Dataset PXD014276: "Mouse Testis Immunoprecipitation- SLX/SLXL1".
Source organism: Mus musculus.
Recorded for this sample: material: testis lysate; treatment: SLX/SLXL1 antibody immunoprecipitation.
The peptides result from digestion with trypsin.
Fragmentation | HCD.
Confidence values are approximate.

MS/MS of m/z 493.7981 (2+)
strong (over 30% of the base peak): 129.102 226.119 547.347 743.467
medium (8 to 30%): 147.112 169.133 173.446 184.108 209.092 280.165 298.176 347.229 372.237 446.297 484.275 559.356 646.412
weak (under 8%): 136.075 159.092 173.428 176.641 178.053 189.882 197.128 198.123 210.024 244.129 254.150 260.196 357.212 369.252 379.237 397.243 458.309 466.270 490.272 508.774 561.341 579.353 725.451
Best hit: DKPVTVSLK, probability 99%
Molecular formula: C44H79N11O14
Calculated monoisotopic mass: 985.5808 Da
Error: +0.9 ppm
Explained intensity: 73%
Bond coverage: 7 of 8
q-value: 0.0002
From protein: G kinase-anchoring protein 1 (Gkap1, Q9JMB0)
Protein's organism: Mus musculus
Residues the ladder does not order: D1-K2
Fragment ions:
* 147.112 = y1+
* 260.196 = y2+
* 347.229 = y3+
* 446.297 = y4+
* 547.347 = y5+
* 646.412 = y6+
* 743.467 = y7+
* 372.237 = y7++
* 244.129 = b2+
* 129.102 = y1-H2O+
* 725.451 = y7-H2O+
* 226.119 = b2-H2O+
* 169.133 = internal PV-CO
* 197.128 = internal PV
* 280.165 = internal PVT-H2O
* 298.176 = internal PVT
* 397.243 = internal PVTV
* 484.275 = internal PVTVS